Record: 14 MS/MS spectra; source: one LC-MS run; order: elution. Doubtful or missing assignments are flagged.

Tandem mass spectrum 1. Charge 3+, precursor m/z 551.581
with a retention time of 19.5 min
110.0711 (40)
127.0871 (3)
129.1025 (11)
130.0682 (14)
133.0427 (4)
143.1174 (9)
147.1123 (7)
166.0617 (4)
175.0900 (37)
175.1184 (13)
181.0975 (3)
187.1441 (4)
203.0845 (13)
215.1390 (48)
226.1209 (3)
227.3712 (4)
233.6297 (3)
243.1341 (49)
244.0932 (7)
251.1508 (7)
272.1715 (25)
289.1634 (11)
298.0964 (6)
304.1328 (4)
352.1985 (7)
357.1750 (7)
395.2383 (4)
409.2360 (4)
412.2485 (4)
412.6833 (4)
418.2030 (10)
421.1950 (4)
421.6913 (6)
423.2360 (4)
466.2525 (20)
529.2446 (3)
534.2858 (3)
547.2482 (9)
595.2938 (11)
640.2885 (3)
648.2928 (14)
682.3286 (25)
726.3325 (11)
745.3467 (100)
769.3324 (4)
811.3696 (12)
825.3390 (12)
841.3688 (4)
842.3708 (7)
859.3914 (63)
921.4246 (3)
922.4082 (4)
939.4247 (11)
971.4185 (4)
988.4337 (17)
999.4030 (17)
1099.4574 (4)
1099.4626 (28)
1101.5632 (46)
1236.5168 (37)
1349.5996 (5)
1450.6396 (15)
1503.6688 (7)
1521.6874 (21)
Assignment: MATLHC[Carbamidomethyl]QESEGHPR
Assignment confidence: confident, 99%
Fragment matches:
imm H 110.0711
imm C(cam) 133.0427
a2 175.0900
y1 175.1184
b2 203.0845
y4++ 233.6297
y2 272.1715
b3 304.1328
TLH internal 352.1985
b7-H2O++ 412.6833
ATLH internal 423.2360
y4 466.2525
y5 595.2938
y6 682.3286
y7 811.3696
b7-NH3 825.3390
b7 842.3708
y8-H2O 921.4246
y8-NH3 922.4082
y8 939.4247
y9 1099.4574
y10 1236.5168
y11 1349.5996
y12 1450.6396
y13-H2O 1503.6688
y13 1521.6874

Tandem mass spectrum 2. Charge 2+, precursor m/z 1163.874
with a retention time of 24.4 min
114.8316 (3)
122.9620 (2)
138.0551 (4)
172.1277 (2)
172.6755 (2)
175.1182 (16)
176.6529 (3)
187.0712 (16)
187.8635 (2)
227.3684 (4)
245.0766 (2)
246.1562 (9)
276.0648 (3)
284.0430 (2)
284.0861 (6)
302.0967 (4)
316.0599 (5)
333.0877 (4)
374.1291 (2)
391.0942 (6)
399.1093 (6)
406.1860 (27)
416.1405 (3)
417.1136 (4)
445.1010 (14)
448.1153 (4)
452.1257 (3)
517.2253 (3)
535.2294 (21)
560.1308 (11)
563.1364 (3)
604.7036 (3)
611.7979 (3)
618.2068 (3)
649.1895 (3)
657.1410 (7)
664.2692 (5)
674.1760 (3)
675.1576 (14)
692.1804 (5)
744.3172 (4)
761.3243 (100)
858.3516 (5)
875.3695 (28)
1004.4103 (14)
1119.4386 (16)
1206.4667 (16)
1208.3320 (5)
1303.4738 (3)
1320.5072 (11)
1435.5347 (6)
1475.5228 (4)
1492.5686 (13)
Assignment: C[Pyro-carbamidomethyl]DGEDDC[Carbamidomethyl]GDNSDENPEEC[Carbamidomethyl]AR
Assignment confidence: leaning, 70%
Fragment matches:
y1 175.1182
GE internal 187.0712
ED internal 245.0766
y2 246.1562
DC[Carbamidomethyl] internal 276.0648
DGE-H2O internal 284.0861
DGE internal 302.0967
b3 316.0599
DC[Carbamidomethyl]G internal 333.0877
GDNS internal 374.1291
DDC[Carbamidomethyl] internal 391.0942
y3 406.1860
b4 445.1010
DDC[Carbamidomethyl]G internal 448.1153
y4-H2O 517.2253
y4 535.2294
b5 560.1308
b6-H2O 657.1410
y5 664.2692
b6 675.1576
y6 761.3243
y7-NH3 858.3516
y7 875.3695
y8 1004.4103
y9 1119.4386
y10 1206.4667
y11-NH3 1303.4738
y11 1320.5072
y12 1435.5347
y13-NH3 1475.5228
y13 1492.5686

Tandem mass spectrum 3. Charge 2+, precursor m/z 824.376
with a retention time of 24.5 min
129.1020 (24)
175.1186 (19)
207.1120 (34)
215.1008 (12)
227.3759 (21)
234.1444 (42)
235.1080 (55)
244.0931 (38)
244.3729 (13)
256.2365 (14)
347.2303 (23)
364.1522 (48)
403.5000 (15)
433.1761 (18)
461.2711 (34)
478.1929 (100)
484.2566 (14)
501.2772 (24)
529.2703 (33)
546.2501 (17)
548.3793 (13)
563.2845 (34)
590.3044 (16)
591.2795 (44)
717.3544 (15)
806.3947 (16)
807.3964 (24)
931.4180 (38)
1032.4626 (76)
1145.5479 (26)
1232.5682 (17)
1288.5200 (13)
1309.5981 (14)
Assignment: VDNSSLTGES[Formyl]EPQTR
Assignment confidence: doubtful, 30%
Other possibilities: VDNSSLTGESEPQT[Formyl]R - doubtful, 10%; VDNSSLT[Formyl]GESEPQTR - doubtful, 5%
Fragment matches, assuming the first:
y1 175.1186
b2 215.1008
y4-NH3 484.2566
y4 501.2772
b7 717.3544
y8 931.4180
y9 1032.4626
y10 1145.5479
y11 1232.5682

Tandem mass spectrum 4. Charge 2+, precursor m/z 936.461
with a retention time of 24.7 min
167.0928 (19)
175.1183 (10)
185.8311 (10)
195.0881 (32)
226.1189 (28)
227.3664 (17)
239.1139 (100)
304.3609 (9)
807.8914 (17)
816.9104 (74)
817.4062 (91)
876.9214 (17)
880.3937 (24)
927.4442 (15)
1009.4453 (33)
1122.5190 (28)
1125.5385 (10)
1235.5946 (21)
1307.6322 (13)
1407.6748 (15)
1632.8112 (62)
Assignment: THPQTALLESSC[Carbamidomethyl]ENKR with an M+1 precursor
Assignment confidence: fairly confident, 90%
Fragment matches:
y1 175.1183
PQ internal 226.1189
b2 239.1139
y14-H2O++ 807.8914
y14++ 816.9104
y14++ M+1 817.4062
y15-NH3++ 876.9214
y7 880.3937
precursor-NH3++ 927.4442
y8 1009.4453
y9 1122.5190
y10 1235.5946
y12 1407.6748
y14 1632.8112

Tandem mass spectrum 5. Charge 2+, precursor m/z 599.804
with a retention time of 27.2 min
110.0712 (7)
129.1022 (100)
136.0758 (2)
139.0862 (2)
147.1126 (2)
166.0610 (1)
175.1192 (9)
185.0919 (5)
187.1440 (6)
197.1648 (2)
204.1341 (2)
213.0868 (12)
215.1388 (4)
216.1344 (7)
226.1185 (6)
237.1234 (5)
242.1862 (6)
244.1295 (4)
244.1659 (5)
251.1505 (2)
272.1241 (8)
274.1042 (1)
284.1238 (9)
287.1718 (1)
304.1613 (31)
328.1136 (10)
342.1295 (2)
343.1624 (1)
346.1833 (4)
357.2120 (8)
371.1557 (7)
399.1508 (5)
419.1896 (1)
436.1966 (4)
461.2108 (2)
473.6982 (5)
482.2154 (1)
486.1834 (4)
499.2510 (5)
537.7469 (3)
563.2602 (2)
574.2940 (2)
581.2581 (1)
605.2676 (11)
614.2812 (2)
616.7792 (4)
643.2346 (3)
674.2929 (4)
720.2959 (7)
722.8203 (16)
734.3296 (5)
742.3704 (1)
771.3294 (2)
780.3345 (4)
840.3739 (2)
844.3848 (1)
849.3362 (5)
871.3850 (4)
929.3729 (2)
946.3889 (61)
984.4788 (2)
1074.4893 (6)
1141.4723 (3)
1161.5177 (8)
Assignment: TIIHC[Carbamidomethyl]LN[Deamidated]GGGR
Assignment confidence: fairly confident, 90%
Fragment matches:
imm H 110.0712
y1 175.1192
a2 187.1440
b2 215.1388
y4 346.1833
y8++ 436.1966
y5 461.2108
y6 574.2940
y7 734.3296
y8 871.3850

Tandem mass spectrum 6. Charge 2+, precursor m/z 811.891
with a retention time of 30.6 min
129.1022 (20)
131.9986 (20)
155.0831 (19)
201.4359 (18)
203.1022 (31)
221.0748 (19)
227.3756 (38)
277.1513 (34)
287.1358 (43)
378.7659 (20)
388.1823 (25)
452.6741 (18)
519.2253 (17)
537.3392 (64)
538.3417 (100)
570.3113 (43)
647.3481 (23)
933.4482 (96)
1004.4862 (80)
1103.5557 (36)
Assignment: TTGQMVAPSLNC[Carbamidomethyl]SQK with an M+1 precursor
Assignment confidence: fairly confident, 90%
Fragment matches:
y1-H2O 129.1022
b2 203.1022
TGQ internal 287.1358
b4 388.1823
b5 519.2253
y8 933.4482
y9 1004.4862
y10 1103.5557

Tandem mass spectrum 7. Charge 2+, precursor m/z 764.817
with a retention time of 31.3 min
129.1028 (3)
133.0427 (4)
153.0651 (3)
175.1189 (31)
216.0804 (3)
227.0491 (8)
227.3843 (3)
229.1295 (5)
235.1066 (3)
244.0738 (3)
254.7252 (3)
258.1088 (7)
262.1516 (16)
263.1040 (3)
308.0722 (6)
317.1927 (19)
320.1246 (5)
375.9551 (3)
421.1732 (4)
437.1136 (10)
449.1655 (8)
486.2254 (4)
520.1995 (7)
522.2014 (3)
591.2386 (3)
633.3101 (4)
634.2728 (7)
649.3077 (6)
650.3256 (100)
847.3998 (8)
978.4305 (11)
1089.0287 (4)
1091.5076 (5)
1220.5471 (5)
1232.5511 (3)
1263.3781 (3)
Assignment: C[Carbamidomethyl]M[Oxidation]EIMNVEAGDSR with an M+1 precursor
Assignment confidence: confident, 99%
Fragment matches:
a1 133.0427
y1 175.1189
b2-CH4SO 244.0738
EAG internal 258.1088
y2 262.1516
b2 308.0722
b3 437.1136
y6 634.2728
y8 847.3998
y9 978.4305
y10 1091.5076
y11 1220.5471

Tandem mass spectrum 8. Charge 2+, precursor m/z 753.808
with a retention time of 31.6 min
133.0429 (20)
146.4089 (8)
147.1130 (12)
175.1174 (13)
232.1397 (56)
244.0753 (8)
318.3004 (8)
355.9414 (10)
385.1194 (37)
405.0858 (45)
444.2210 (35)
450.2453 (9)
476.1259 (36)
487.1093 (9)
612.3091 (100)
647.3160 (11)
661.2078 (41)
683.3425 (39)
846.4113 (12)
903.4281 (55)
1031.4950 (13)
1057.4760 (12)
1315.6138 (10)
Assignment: C[Pyro-carbamidomethyl]TC[Carbamidomethyl]AQGYAPAPDGR
Assignment confidence: leaning, 75%
Fragment matches:
imm C(cam) 133.0429
y1 175.1174
y2 232.1397
b3 405.0858
y4 444.2210
b4 476.1259
y6 612.3091
b6 661.2078
y7 683.3425
y8 846.4113
y9 903.4281
y10 1031.4950

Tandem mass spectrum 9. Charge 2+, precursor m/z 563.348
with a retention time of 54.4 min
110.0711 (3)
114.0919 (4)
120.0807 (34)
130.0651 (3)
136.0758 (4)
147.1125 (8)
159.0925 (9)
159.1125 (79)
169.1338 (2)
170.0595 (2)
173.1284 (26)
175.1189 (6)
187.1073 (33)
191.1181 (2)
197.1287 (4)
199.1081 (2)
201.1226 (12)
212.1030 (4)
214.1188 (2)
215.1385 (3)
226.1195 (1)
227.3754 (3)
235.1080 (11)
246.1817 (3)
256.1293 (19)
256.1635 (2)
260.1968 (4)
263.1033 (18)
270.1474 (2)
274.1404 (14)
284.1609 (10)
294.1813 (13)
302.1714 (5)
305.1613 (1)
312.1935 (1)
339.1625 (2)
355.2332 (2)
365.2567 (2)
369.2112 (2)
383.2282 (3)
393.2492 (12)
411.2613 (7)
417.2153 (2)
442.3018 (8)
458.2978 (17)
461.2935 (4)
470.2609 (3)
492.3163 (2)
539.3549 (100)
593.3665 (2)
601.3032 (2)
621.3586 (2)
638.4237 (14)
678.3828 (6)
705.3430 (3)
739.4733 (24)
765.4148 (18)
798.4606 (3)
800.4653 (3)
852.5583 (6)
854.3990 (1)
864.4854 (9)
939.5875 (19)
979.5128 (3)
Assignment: SVSLTVPPVVK
Assignment confidence: confident, 99%
Fragment matches:
y1 147.1125
a2 159.1125
VP-CO internal 169.1338
SL-CO internal 173.1284
b2 187.1073
VP internal 197.1287
SL internal 201.1226
LT internal 215.1385
y2 246.1817
b3-H2O 256.1293
b3 274.1404
SLT-H2O internal 284.1609
VPP internal 294.1813
SLT internal 302.1714
b4-H2O 369.2112
VPPV internal 393.2492
LTVP internal 411.2613
y4 442.3018
y9-H2O++ 461.2935
b5-H2O 470.2609
y5 539.3549
y6 638.4237
y7 739.4733
y8 852.5583
y9 939.5875

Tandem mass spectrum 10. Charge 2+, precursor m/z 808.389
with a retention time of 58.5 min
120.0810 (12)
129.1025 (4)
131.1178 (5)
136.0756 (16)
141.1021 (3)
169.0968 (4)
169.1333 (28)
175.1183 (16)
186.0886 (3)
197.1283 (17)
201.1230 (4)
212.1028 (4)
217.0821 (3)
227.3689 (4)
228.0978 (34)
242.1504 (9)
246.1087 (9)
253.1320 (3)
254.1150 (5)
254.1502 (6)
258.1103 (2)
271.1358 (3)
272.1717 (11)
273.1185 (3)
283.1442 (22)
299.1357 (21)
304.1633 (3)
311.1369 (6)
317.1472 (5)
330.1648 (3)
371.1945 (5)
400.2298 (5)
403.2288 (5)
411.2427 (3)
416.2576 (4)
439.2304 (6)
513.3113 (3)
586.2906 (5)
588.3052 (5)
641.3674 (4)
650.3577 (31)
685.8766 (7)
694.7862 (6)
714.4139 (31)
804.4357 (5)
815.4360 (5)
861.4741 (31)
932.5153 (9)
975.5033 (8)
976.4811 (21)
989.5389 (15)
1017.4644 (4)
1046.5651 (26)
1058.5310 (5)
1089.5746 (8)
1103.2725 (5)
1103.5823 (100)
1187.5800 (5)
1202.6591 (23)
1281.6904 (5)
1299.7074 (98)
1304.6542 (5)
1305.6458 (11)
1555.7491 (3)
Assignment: FYTDLN[Deamidated]GYQIQPR
Assignment confidence: fairly confident, 95%
Fragment matches:
imm F 120.0810
imm Y 136.0756
y1 175.1183
y2 272.1717
a2 283.1442
b2 311.1369
TDL internal 330.1648
y3 400.2298
y4 513.3113
y5 641.3674
y6 804.4357
y8 976.4811
y9 1089.5746
y10-NH3 1187.5800
y11 1305.6458

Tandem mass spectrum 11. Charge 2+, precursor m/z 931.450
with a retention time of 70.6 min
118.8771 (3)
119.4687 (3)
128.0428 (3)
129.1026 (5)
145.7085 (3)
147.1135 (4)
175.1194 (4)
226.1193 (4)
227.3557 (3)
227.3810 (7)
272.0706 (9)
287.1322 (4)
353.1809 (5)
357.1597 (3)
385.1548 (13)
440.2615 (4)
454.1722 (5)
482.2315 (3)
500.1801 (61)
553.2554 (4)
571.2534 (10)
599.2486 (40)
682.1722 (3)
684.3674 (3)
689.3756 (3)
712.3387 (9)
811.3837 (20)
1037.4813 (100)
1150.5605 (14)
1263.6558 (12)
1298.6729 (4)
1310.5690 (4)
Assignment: C[Carbamidomethyl]Q[Ammonia-loss]LDVLLPEPNC[Carbamidomethyl]PAPR
Assignment confidence: leaning, 75%
Fragment matches:
y1 175.1194
b2 272.0706
a3 357.1597
b3 385.1548
y4 440.2615
b4 500.1801
a5 571.2534
b5 599.2486
b6 712.3387
y7 811.3837
y9 1037.4813
y10 1150.5605
y11 1263.6558

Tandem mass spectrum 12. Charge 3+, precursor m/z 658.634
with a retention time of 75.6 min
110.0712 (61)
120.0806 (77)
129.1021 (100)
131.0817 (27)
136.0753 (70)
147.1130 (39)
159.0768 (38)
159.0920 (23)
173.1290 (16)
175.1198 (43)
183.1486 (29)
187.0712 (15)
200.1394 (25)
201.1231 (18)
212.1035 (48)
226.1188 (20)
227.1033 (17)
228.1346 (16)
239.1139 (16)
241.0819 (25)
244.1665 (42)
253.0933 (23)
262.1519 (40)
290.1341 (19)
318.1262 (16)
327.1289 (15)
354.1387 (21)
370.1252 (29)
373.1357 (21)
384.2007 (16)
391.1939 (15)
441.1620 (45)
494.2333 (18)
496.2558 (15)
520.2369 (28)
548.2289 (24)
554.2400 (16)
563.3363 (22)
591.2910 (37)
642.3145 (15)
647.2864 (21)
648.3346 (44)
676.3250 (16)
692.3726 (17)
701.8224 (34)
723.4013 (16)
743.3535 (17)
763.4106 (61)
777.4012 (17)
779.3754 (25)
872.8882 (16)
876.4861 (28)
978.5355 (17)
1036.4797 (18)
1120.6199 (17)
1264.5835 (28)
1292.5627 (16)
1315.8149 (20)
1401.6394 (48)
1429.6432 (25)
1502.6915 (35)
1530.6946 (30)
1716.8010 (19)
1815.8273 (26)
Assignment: GTADVT[Formyl]HDLQEMKEESR
Assignment confidence: tentative, 40%
Other possibilities: [Formyl]-GTADVTHDLQEMKEESR - doubtful, 35%
Fragment matches, assuming the first:
imm H 110.0712
a2 131.0817
b2 159.0768
y1 175.1198
b3-H2O 212.1035
y2 262.1519
b4-H2O 327.1289
y3 391.1939
y4 520.2369
y5 648.3346
y6 779.3754
y14++ 872.8882
y8 1036.4797
y10 1264.5835
y11 1401.6394
y12 1530.6946
y15 1815.8273

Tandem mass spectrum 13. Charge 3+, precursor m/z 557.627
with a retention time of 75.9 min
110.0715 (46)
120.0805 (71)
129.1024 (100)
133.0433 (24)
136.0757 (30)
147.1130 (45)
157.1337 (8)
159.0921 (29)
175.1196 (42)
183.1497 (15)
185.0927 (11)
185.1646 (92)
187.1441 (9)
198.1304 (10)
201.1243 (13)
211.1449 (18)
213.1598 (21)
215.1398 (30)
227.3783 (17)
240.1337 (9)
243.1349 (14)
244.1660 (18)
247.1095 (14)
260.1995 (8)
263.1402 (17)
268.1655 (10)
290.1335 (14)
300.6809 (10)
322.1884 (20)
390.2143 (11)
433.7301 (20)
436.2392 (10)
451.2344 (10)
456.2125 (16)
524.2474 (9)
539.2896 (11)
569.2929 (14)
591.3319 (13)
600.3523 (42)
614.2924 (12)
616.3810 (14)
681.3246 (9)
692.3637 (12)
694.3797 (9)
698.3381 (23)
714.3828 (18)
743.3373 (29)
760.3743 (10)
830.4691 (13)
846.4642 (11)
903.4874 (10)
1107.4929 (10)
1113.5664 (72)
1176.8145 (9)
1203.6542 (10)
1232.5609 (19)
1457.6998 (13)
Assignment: VLPKDDIEC[Carbamidomethyl]PLGWK with an M+1 precursor
Assignment confidence: leaning, 80%
Fragment matches:
y1-H2O 129.1024
imm C(cam) 133.0433
y1 147.1130
imm W 159.0921
a2 185.1646
b4-NH3++ 211.1449
b2 213.1598
b5-H2O++ 268.1655
y5++ 300.6809
y3 390.2143
PKDD internal 456.2125
PKDDI internal 569.2929
y5 600.3523
PKDDIE internal 698.3381
y6 760.3743
y10 1232.5609
y12 1457.6998

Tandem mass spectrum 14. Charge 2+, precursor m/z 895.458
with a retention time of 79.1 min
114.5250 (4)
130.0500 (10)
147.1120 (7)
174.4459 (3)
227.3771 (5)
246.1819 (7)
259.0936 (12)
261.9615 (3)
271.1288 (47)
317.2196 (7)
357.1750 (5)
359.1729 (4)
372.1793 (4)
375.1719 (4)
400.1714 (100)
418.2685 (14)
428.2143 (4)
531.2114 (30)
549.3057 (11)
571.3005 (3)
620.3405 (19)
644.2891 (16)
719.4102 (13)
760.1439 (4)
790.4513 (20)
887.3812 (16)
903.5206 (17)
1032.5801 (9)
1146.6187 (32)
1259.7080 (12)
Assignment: [Formyl]-LEEMINELAVAMTAVK
Assignment confidence: fairly confident, 90%
Fragment matches:
y1 147.1120
y2 246.1819
EE internal 259.0936
b2 271.1288
y3 317.2196
INE internal 357.1750
MIN internal 359.1729
a3 372.1793
AMTA internal 375.1719
b3 400.1714
y4 418.2685
NELA internal 428.2143
b4 531.2114
y5 549.3057
y6 620.3405
b5 644.2891
y7 719.4102
y8 790.4513
b7 887.3812
y9 903.5206
y10 1032.5801
y11 1146.6187
y12 1259.7080

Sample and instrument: The sample was obtained from Homo sapiens. Fractions in SDS/DTT were cleaned with 8 M urea on filter columns, reduced and alkylated, then trypsin-digested overnight. Nano-LC on in-house C18 columns with a 113 min gradient, positive-mode top-15 DDA HCD on an Orbitrap; label-free. Experimental condition: strain: ARPE-19; material: late endosomes; genotype: wild type. Digestion: trypsin. MS instrument: Q Exactive HF.